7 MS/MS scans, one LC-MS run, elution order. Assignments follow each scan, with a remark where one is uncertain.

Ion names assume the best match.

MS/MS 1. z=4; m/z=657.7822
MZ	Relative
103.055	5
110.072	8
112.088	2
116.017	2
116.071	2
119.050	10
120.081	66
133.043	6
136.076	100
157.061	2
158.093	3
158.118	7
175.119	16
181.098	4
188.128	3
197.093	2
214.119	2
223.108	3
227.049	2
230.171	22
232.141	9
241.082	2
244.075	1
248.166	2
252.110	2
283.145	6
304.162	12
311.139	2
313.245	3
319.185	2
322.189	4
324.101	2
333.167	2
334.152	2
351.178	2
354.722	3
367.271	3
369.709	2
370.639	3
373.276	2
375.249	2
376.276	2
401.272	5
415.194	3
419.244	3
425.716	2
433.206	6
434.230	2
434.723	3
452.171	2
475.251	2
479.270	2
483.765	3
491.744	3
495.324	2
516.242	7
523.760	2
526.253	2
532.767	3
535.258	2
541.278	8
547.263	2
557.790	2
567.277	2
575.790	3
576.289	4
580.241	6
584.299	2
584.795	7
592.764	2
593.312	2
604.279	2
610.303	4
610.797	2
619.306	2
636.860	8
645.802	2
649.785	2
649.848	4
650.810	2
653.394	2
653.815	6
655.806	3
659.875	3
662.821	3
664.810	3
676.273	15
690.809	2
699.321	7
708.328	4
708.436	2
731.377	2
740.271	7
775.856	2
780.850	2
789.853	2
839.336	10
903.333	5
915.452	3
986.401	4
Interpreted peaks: {"y1 +R": 175.119, "y2 +E": 304.162, "y3 +E": 433.206, "y4 +M(+15.99)": 580.241, "y5 +C(+57.02)": 740.271, "y5 2+": 370.639, "y6 +Y": 903.333, "y6 2+": 452.171, "b2 +VN": 214.119, "b3 +H": 351.178, "b4 +K(+229.16)": 708.436, "b4 2+": 354.722, "b5 2+ +E": 419.244, "b6 2+ +E": 483.765, "b7 2+ +D": 541.278, "b8 2+ +S": 584.795, "b9 2+ +C(+57.02)": 664.810, "b10 2+ +S": 708.328, "b11 2+ +Y": 789.853, "y1-NH3": 158.093, "y3-H2O": 415.194, "y4-CH4SO": 516.242, "y5-CH4SO": 676.273, "y6-CH4SO": 839.336, "y7-CH4SO": 986.401, "b2-NH3": 197.093, "b3-H2O": 333.167, "b3-NH3": 334.152, "b6-NH3 2+": 475.251, "b7-NH3 2+": 532.767, "b8-H2O 2+": 575.790, "b9-H2O 2+": 655.806, "b10-H2O 2+": 699.321, "b11-H2O 2+": 780.850, "int NH": 252.110, "int YF-CO": 283.145, "int YF": 311.139, "int YC(+57.02)": 324.101, "int HK(+229.16)": 495.324, "int K(+229.16)EED": 731.377, "H immonium": 110.072, "R-NH3 immonium": 112.088, "F immonium": 120.081, "C(cam) immonium": 133.043, "Y immonium": 136.076, "intact tag": 230.171, "b8-H2O 2+ iso1": 576.289}
Likeliest peptide: VNHK(+229.16)EEDSC(+57.02)SYFYC(+57.02)M(+15.99)EER
Probability: 99%
Next best: none in contention
Share of listed intensity explained: 71%
Backbone bonds with an ion: 16 of 17
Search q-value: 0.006
Species: Mus musculus
Residues whose order the peaks leave open: V1-N2

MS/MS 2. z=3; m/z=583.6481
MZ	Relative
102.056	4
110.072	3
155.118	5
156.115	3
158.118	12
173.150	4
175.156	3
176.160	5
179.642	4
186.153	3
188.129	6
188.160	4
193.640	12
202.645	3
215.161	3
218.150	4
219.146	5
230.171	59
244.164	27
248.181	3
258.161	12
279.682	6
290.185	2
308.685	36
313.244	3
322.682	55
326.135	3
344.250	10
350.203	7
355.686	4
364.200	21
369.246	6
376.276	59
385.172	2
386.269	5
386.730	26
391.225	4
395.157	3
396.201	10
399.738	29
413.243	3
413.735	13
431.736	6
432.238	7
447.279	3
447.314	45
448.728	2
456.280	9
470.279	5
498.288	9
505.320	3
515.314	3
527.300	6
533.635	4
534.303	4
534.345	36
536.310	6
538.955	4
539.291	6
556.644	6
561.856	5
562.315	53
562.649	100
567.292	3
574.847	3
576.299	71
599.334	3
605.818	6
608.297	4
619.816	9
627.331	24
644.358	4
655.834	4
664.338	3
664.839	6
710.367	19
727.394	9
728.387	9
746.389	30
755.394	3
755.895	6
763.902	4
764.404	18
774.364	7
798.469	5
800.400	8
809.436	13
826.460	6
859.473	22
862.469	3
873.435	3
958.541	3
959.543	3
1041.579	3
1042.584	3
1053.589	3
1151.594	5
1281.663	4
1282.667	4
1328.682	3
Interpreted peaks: {"y1 +K(+229.16)": 376.276, "y2 +A": 447.314, "y3 +S": 534.345, "y5 +D(-18.01)D": 746.389, "y6 +L": 859.473, "y7 +V": 958.541, "b1 +(+229.16)-R": 386.269, "b1 2+": 193.640, "b2 +E": 515.314, "b2 2+": 258.161, "b3 +E": 644.358, "b3 2+": 322.682, "b4 2+ +M(+15.99)": 396.201, "b8 2+": 608.297, "y8-CH4SO": 1041.579, "b2-NH3": 498.288, "b3-NH3": 627.331, "b4-CH4SO": 727.394, "b4-NH3": 774.364, "b5-CH4SO": 826.460, "b5-NH3": 873.435, "b8-CH4SO": 1151.594, "precursor-CH4SO 3+": 562.315, "int LD(-18.01)D": 326.135, "E immonium": 102.056, "intact tag": 230.171, "precursor-CH4SO 3+ iso1": 562.649, "y7 iso1": 959.543, "y8-CH4SO iso1": 1042.584}
Likeliest peptide: (+229.16)-REEM(+15.99)VLD(-18.01)DSAK(+229.16)
Probability: 45%
Next best: (+229.16)-REEM(+15.99)VLDD(-18.01)SAK(+229.16) (45%)
Species: Mus musculus

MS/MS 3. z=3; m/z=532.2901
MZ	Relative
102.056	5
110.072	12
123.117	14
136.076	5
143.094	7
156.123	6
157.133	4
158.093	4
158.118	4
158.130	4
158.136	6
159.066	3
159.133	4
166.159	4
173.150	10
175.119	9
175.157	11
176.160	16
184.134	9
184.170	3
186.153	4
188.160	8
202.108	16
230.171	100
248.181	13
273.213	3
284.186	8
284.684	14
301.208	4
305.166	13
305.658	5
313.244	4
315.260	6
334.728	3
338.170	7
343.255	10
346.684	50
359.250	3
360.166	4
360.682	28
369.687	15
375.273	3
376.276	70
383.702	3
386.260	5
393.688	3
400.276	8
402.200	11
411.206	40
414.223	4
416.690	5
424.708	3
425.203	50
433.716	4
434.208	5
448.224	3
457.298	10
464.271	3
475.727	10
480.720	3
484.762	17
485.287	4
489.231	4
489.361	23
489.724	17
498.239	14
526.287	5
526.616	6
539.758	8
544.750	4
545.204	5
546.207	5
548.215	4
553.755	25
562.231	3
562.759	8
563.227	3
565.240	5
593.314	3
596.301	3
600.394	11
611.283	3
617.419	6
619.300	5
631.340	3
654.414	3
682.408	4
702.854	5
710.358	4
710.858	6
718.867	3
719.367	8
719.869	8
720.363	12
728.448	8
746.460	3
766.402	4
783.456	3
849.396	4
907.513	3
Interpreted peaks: {"y1 +K(+229.16)": 376.276, "y2 +I": 489.361, "y3 +Q": 617.419, "y4 +E": 746.460, "b1 +(+229.16)-L": 343.255, "b2 +G": 400.276, "b3 +G": 457.298, "b5 +PQ": 682.408, "b6 +E(+37.95)": 849.396, "y1-NH3": 359.250, "y3-NH3": 600.394, "y4-H2O": 728.448, "y5-H2O 2+": 448.224, "a1": 315.260, "a5": 654.414, "precursor-H2O 3+": 526.287, "precursor-NH3 3+": 526.616, "E immonium": 102.056, "intact tag": 230.171}
Likeliest peptide: (+229.16)-LGGPQEEQIK(+229.16) and a calcium ion in place of two protons (+37.947 Da), position not fixed by the fragments
Probability: 90%
Next best: none in contention
Species: Mus musculus

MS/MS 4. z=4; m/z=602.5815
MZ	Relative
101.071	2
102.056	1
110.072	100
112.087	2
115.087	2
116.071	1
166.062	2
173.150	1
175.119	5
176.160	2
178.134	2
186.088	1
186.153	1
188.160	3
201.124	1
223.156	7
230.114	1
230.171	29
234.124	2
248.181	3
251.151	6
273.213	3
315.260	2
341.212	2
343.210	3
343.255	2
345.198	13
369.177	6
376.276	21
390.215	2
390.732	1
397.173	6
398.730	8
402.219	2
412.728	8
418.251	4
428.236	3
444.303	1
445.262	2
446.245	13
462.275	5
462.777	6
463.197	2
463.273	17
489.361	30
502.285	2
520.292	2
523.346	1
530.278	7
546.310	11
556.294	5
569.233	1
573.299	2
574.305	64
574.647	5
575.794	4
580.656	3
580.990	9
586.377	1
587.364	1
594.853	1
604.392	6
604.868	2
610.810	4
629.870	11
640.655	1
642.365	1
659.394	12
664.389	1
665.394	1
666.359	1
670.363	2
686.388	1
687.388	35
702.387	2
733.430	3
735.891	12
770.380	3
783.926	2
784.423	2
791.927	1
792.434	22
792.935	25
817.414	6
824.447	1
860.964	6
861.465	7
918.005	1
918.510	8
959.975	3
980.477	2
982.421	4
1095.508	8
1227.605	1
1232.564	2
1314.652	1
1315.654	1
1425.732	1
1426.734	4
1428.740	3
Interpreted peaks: {"y1 +K(+229.16)": 376.276, "y2 +L": 489.361, "y3 +D": 604.392, "y4 +E": 733.430, "y6 +GQ": 918.510, "y9 2+ +ALR": 629.870, "y11 2+ +DD(-18.01)": 735.891, "y12 2+ +L": 792.434, "y13 2+ +H": 860.964, "b1 +(+229.16)-D": 345.198, "b2 +T": 446.245, "b3 +Q": 574.305, "b4 +L": 687.388, "b5 +H": 824.447, "b5 2+": 412.728, "b9 2+": 610.810, "b15 2+": 959.975, "y3-H2O": 586.377, "y3-NH3": 587.364, "y12-NH3 2+": 783.926, "b2-H2O": 428.236, "b3-H2O": 556.294, "b4-NH3": 670.363, "a2": 418.251, "a3": 546.310, "a4": 659.394, "int GQ": 186.088, "int LH-CO": 223.156, "int TQ": 230.114, "int LH": 251.151, "int LDD(-18.01)A": 397.173, "int HLDD(-18.01)": 463.197, "Q immonium": 101.071, "E immonium": 102.056, "H immonium": 110.072, "R-NH3 immonium": 112.087, "intact tag": 230.171, "y12-NH3 2+ iso1": 784.423, "y12 2+ iso1": 792.935, "y13 2+ iso1": 861.465}
Likeliest peptide: (+229.16)-DTQLHLDD(-18.01)ALRGQEDLK(+229.16)
Probability: 45%
Next best: (+229.16)-DTQLHLD(-18.01)DALRGQEDLK(+229.16) (45%)

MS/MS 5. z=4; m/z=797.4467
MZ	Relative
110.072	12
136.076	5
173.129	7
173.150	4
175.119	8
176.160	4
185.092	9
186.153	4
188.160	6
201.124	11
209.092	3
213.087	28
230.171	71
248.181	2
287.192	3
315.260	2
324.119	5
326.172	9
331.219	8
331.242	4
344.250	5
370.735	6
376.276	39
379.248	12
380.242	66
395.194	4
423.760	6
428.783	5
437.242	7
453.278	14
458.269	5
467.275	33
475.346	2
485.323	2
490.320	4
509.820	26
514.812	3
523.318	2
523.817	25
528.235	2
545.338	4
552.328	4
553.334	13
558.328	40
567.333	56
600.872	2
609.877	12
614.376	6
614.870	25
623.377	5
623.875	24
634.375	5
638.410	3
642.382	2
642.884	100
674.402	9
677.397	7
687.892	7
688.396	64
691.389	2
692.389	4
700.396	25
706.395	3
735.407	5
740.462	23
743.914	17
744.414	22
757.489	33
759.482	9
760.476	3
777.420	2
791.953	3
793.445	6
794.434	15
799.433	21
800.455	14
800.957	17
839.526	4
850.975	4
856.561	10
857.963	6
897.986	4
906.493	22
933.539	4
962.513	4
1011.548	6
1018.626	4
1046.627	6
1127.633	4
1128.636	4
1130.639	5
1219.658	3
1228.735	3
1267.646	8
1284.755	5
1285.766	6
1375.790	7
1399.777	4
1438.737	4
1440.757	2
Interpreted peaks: {"y1 +K(+229.16)": 376.276, "y4 +PQR": 757.489, "y4 2+": 379.248, "y5 +V": 856.561, "y5 2+": 428.783, "y6 2+ +I": 485.323, "y9 2+ +GSN": 614.376, "y10 +G": 1284.755, "y10 2+": 642.884, "y11 +N(+0.98)": 1399.777, "y11 2+": 700.396, "y12 2+ +S": 743.914, "y13 2+ +L": 800.455, "y14 2+ +D": 857.963, "y15 2+ +P": 906.493, "y19 2+": 1127.633, "b1 +(+229.16)-G": 287.192, "b3 +K(+229.16)D": 759.482, "b3 2+": 380.242, "b4 2+ +S": 423.760, "b5 +S": 933.539, "b5 2+": 467.275, "b6 +I": 1046.627, "b6 2+": 523.817, "b7 2+ +S": 567.333, "b8 2+ +L": 623.875, "b9 +E": 1375.790, "b9 2+": 688.396, "b11 2+ +PD": 794.434, "b12 2+ +L": 850.975, "y4-NH3": 740.462, "y4-NH3 2+": 370.735, "y5-NH3": 839.526, "y10-NH3 2+": 634.375, "y11-H2O 2+": 691.389, "y12-NH3 2+": 735.407, "y13-NH3 2+": 791.953, "y15-NH3 2+": 897.986, "y16-NH3 2+": 962.513, "b5-H2O 2+": 458.269, "b6-H2O 2+": 514.812, "b7-H2O 2+": 558.328, "b8-H2O": 1228.735, "b8-H2O 2+": 614.870, "a6": 1018.626, "int SI-CO": 173.129, "int PD-CO": 185.092, "int SI": 201.124, "int PD": 213.087, "int PDL": 326.172, "intact tag": 230.171, "y12 2+ iso1": 744.414, "y13 2+ iso1": 800.957, "y10 iso1": 1285.766}
Likeliest peptide: (+229.16)-GK(+229.16)DSSISLEPDLSN(+0.98)GGSNIVPQRK(+229.16)
Probability: 99%
Next best: none in contention
Share of listed intensity explained: 77%
Backbone bonds with an ion: 18 of 23
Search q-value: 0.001
Species: Mus musculus
Residues whose order the peaks leave open: K2-D3, G16-N18, P21-R23

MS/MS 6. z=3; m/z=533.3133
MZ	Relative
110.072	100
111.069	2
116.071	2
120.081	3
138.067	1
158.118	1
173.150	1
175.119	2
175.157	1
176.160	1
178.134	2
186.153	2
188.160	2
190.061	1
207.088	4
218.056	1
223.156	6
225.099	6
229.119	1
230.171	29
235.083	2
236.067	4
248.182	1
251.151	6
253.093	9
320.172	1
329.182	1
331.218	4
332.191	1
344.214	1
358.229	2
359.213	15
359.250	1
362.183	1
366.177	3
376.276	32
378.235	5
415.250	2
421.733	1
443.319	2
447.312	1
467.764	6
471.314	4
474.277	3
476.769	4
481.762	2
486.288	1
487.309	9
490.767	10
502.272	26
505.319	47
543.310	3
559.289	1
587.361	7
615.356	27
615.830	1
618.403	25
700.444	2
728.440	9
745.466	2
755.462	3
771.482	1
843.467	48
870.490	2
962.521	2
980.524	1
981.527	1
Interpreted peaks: {"y1 +K(+229.16)": 376.276, "y2 +E": 505.319, "y3 +L": 618.403, "y4 +H": 755.462, "y4 2+": 378.235, "y5 +D": 870.490, "b1 +(+229.16)-E": 359.213, "b2 +E(+14.02)": 502.272, "b3 +L": 615.356, "b4 +L": 728.440, "b5 +D": 843.467, "b6 +H": 980.524, "b6 2+": 490.767, "y1-NH3": 359.250, "y2-H2O": 487.309, "b6-H2O": 962.521, "b6-H2O 2+": 481.762, "a1": 331.218, "a2": 474.277, "a3": 587.361, "a4": 700.444, "int HL-CO": 223.156, "int DH-CO": 225.099, "int LD": 229.119, "int HL": 251.151, "int DH": 253.093, "int LDH": 366.177, "H immonium": 110.072, "intact tag": 230.171, "b6 iso1": 981.527}
Likeliest peptide: (+229.16)-EE(+14.02)LLDHLEK(+229.16)
Probability: 90%
Next best: none in contention
Share of listed intensity explained: 86%
Backbone bonds with an ion: 8 of 8
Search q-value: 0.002
Species: Mus musculus
Residues whose order the peaks leave open: none

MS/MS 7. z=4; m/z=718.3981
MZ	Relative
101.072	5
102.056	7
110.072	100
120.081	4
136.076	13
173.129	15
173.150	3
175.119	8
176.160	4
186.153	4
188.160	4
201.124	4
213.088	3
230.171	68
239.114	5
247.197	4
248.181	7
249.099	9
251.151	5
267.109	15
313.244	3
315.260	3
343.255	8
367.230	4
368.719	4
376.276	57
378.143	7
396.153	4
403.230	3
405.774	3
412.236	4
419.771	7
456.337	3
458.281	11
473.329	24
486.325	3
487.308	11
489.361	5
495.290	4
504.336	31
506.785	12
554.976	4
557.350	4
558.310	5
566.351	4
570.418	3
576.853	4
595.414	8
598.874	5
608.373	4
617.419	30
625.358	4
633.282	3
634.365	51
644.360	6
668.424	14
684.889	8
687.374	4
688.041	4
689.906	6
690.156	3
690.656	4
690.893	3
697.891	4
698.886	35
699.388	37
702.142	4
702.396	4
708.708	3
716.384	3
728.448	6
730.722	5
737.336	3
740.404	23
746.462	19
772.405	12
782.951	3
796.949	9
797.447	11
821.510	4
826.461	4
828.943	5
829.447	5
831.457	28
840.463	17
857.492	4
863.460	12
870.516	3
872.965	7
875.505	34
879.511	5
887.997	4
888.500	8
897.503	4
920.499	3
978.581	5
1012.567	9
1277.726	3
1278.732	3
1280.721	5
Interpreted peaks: {"y1 +K(+229.16)": 376.276, "y2 +Q": 504.336, "y3 +L": 617.419, "y4 +E": 746.462, "y5 +E": 875.505, "y6 +H": 1012.567, "y6 2+": 506.785, "b1 +(+229.16)-I": 343.255, "b2 +L": 456.337, "b5 2+ +RPE": 419.771, "b8 2+ +LSN": 576.853, "b9 2+ +D": 634.365, "b10 2+ +E": 698.886, "b11 2+ +M(+15.99)": 772.405, "b12 2+ +L": 828.943, "y2-H2O": 486.325, "y2-NH3": 487.308, "y4-H2O": 728.448, "y5-H2O": 857.492, "b3-NH3": 595.414, "b5-NH3": 821.510, "b9-H2O 2+": 625.358, "b13-H2O 2+": 863.460, "b14-NH3 2+": 920.499, "a1": 315.260, "int LS-CO": 173.129, "int LS": 201.124, "int HE-CO": 239.114, "int HE-H2O": 249.099, "int LH": 251.151, "int HE": 267.109, "int HEE-H2O": 378.143, "int HEE": 396.153, "Q immonium": 101.072, "E immonium": 102.056, "H immonium": 110.072, "intact tag": 230.171, "b10 2+ iso1": 699.388, "b12 2+ iso1": 829.447}
Likeliest peptide: (+229.16)-ILRPELSNDEM(+15.99)LSLHEELQK(+229.16) isolated at M+2
Probability: 99%
Next best: none in contention
Share of listed intensity explained: 64%
Backbone bonds with an ion: 14 of 19
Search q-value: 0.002
Species: Mus musculus
Residues whose order the peaks leave open: R3-E5, L6-N8, S13-L14

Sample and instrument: Sample: Mus musculus. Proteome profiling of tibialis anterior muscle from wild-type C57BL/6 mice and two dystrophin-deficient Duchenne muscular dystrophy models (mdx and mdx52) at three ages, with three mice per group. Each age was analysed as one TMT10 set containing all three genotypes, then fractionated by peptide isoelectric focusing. Conditions of this sample: strain: C57BL/6 background; material: tibialis anterior muscle; health: mixed: healthy and Duchenne muscular dystrophy models; time: 16 weeks of age; multiplexed genotypes: wild type, mdx, mdx52 (3 mice each); fraction: IEF fraction 54. Digest: trypsin. Note that the data were acquired on Q Exactive with HCD fragmentation.